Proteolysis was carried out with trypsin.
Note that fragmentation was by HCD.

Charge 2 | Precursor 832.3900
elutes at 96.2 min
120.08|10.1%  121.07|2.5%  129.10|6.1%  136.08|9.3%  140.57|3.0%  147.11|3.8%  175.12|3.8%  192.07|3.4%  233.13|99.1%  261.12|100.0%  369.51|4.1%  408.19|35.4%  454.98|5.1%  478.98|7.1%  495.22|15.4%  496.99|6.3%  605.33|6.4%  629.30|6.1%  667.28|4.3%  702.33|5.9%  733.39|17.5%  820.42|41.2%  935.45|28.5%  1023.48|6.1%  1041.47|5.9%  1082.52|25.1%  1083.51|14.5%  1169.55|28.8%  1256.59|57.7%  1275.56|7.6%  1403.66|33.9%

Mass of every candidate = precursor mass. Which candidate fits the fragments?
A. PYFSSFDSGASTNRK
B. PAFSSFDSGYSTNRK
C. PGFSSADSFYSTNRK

Best fit: A

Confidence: very strong
Identified fragments: b2+ (261.12); a2+ (233.13); y12+ (1256.59); y8+ (820.42); b3+ (408.19); y13+ (1403.66); y11+ (1169.55); y9+ (935.45); y10+ (1082.52); y7+ (733.39); b4+ (495.22); immonium F (120.08); immonium Y (136.08); y5+ (605.33); y1-H2O+ (129.10); y13++ (702.33); y1+ (147.11)